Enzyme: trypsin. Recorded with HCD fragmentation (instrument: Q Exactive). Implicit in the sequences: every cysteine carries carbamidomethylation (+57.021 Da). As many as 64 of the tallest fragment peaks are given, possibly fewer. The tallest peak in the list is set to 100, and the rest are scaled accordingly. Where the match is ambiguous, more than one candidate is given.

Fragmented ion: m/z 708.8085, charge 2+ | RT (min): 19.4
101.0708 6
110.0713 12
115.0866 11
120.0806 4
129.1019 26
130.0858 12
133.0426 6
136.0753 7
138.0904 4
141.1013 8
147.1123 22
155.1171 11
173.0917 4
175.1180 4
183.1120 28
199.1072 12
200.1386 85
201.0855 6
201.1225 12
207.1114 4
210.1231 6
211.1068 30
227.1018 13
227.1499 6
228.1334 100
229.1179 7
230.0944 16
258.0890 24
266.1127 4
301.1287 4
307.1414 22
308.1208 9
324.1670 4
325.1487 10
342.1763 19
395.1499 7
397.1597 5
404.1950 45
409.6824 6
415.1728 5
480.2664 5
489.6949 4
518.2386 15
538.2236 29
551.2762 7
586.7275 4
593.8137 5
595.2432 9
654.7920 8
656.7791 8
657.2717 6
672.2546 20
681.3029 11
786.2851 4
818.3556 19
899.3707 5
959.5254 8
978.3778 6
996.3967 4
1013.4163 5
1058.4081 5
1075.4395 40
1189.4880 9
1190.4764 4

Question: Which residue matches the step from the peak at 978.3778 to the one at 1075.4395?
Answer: Between the peaks lies a gap of 97.0617, matching proline (P), for which the residue mass is 97.0528.

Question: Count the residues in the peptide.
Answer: The peptide is 11 residues long.

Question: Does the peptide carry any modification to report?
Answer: None.

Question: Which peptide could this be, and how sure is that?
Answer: NLNPCHYNPCK
Posterior probability: 99%

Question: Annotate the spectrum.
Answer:
y(1) +K	147.1123
y(2) +C	307.1414
y(3) +P	404.1950
y(4) +N	518.2386
y(5) +Y	681.3029
y(6) +H	818.3556
y(6)^2	409.6824
y(7) +C	978.3778
y(7)^2	489.6949
y(8) +P	1075.4395
y(8)^2	538.2236
y(9) +N	1189.4880
y(9)^2	595.2432
b(2) +NL	228.1334
b(3) +N	342.1763
b(7)	899.3707
b(8) +N	1013.4163
y(1)-H2O	129.1019
y(1)-NH3	130.0858
y(8)-NH3	1058.4081
y(9)-NH3^2	586.7275
b(2)-H2O	210.1231
b(2)-NH3	211.1068
b(3)-H2O	324.1670
b(3)-NH3	325.1487
b(8)-NH3	996.3967
a(2)	200.1386
int. PC-CO	230.0944
int. PC	258.0890
int. HY	301.1287
int. PCH	395.1499
int. HYN	415.1728
int. PCHYN	672.2546
imm(H)	110.0713
imm(C(cam))	133.0426
imm(Y)	136.0753